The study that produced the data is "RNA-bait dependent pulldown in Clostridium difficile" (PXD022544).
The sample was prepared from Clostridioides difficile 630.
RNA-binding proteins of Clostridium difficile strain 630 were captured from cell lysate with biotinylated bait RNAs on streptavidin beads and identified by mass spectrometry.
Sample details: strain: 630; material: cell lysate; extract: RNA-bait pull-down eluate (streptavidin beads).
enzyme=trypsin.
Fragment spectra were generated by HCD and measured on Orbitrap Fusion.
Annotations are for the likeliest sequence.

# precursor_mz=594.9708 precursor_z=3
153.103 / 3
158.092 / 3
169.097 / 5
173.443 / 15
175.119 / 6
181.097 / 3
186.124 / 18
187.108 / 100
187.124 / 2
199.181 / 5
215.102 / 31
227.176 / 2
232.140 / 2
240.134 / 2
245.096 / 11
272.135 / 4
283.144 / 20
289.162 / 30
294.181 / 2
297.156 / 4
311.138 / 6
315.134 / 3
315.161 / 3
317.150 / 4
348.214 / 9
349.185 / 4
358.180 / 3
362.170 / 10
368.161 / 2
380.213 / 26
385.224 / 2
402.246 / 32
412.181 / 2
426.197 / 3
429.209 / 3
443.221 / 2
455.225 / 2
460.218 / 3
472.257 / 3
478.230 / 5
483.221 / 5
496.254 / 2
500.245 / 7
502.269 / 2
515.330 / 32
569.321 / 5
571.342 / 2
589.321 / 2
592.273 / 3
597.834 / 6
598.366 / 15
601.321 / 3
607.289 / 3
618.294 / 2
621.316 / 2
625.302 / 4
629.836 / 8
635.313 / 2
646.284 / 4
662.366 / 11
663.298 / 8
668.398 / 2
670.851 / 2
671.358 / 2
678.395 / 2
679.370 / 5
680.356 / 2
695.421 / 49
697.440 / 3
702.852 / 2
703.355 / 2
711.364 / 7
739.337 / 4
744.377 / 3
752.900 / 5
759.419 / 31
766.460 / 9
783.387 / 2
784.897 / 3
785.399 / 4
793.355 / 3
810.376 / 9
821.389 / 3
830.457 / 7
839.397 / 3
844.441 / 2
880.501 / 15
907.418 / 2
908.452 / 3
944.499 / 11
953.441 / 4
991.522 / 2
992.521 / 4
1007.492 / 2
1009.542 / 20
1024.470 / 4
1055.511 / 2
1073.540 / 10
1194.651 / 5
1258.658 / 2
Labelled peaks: 158.092 -> y1-NH3, 169.097 -> internal-AP, 175.119 -> y1, 186.124 -> internal-GK, 187.108 -> a2, 199.181 -> internal-II-CO, 215.102 -> b2, 227.176 -> internal-II, 232.140 -> y2, 245.096 -> internal-PM(ox), 272.135 -> y3-NH3, 283.144 -> internal-FY-CO, 289.162 -> y3, 311.138 -> internal-FY, 348.214 -> y7-CH4SO^2, 349.185 -> internal-YGK, 358.180 -> internal-PM(ox)I, 362.170 -> b3, 368.161 -> internal-FYG, 380.213 -> y7^2, 402.246 -> y4, 412.181 -> internal-ENAP, 429.209 -> internal-GKEN, 478.230 -> internal-YGKE, 496.254 -> internal-FYGK, 515.330 -> y5, 569.321 -> y11-CH4SO^2, 597.834 -> y12-CH4SO^2, 598.366 -> y6-CH4SO, 601.321 -> y11^2, 621.316 -> y12-NH3^2, 629.836 -> y12^2, 662.366 -> y6, 679.370 -> y13-CH4SO^2, 695.421 -> y7-CH4SO, 702.852 -> y13-NH3^2, 703.355 -> y13-NH3^2 M+1, 711.364 -> y13^2, 752.900 -> y14-CH4SO^2, 759.419 -> y7, 766.460 -> y8-CH4SO, 784.897 -> y14^2, 785.399 -> y14^2 M+1, 821.389 -> b7-H2O, 830.457 -> y8, 839.397 -> b7, 880.501 -> y9-CH4SO, 944.499 -> y9, 953.441 -> b8, 1009.542 -> y10-CH4SO, 1024.470 -> b9, 1073.540 -> y10, 1258.658 -> y12
Peptide candidates:
  DVFYGKENAPM(ox)IIGGR (strong)
Mods: oxidation on M11 | Chemical formula: C79H123N21O24S | Mass error: +7.6 ppm | Explained intensity: 80% | Bonds covered: 14 of 15 | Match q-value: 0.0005 | Protein match: Pyruvate:ferredoxin oxidoreductase (pfo, Q183B6) | Residues: 346-361 | Measured neutral mass: 1781.891 Da | Residues the ladder does not order: D1-V2